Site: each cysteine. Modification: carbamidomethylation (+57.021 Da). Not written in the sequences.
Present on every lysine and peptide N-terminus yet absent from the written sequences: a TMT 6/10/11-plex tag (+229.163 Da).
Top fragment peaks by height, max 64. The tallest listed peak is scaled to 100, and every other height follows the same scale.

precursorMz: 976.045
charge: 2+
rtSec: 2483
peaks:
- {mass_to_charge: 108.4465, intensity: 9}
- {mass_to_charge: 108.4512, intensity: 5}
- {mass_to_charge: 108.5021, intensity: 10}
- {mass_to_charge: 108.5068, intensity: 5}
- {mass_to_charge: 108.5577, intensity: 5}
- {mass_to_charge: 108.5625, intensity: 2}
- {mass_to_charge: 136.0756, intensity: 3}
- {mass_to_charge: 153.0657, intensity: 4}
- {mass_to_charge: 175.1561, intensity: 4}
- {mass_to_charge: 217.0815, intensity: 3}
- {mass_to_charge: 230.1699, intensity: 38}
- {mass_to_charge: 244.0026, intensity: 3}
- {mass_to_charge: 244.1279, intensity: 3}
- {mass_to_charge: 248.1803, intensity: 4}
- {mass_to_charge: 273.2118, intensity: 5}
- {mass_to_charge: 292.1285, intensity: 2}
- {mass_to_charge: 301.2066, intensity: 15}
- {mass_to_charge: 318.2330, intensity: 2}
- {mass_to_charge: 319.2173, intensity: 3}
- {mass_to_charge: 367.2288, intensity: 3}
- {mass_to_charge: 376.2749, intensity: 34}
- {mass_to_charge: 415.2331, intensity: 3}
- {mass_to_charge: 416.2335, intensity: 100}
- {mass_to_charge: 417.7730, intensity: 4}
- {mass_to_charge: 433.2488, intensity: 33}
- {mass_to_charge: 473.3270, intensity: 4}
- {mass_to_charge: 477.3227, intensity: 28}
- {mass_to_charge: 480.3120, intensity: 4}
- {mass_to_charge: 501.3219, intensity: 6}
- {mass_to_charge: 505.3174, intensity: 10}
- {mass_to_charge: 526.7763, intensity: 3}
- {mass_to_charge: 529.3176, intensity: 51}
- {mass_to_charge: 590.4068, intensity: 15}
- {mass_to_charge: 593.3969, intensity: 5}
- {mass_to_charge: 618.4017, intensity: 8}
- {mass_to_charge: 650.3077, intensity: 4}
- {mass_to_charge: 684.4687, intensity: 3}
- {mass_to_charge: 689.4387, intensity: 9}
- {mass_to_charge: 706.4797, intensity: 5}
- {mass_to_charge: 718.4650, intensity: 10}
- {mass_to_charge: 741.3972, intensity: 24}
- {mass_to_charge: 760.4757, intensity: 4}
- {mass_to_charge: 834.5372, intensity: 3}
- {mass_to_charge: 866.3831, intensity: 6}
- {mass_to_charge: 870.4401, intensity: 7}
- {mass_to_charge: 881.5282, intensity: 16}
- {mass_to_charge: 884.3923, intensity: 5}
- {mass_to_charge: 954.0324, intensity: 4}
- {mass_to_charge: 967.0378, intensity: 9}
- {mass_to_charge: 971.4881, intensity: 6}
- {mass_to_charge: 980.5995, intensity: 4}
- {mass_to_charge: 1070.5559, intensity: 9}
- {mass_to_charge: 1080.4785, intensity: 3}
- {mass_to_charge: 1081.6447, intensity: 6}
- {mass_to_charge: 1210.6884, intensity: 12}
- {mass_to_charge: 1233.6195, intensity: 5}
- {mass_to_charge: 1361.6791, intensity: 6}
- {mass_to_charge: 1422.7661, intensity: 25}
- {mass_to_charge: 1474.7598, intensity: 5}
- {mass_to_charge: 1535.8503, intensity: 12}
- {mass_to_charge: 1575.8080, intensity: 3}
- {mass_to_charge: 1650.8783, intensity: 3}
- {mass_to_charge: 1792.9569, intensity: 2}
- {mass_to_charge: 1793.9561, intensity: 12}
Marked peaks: {"y1": 376.2749, "y2": 477.3227, "y3": 590.4068, "y4": 718.4650, "y5": 881.5282, "y6": 980.5995, "y7": 1081.6447, "y8": 1210.6884, "y10": 1422.7661, "y11": 1535.8503, "y12": 1650.8783, "b1": 301.2066, "b2": 416.2335, "b3": 529.3176, "b5": 741.3972, "b6": 870.4401, "b7": 971.4881, "b8": 1070.5559, "b9": 1233.6195, "b10": 1361.6791, "b11": 1474.7598, "b12": 1575.8080, "a1": 273.2118, "a3": 501.3219, "parent-H2O++": 967.0378, "YQ internal": 292.1285, "Imm-Y": 136.0756, "tag ion": 230.1699}
Interpretation: ADLPDETVYQITK - 0.99
Elemental formula: C82[13C]8H145N17[15N]2O28 | Share of listed intensity explained: 70% | Bond coverage: 11 of 12 | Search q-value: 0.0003 | Protein: C4-dicarboxylate ABC transporter substrate-binding protein (DQK91_12090, A0A6P1ZIV7) | Location: 270-282 | Species: Oceanidesulfovibrio marinus | Order taken from the database: P4-D5

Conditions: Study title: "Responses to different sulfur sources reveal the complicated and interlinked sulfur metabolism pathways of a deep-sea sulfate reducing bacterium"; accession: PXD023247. Source species: Oceanidesulfovibrio marinus. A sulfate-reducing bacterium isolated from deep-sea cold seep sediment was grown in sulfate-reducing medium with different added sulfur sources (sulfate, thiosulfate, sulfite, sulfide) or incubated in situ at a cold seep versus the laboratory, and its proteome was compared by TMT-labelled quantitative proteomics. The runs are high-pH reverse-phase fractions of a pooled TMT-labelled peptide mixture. enzyme=trypsin. Instrument: Q Exactive Plus, HCD.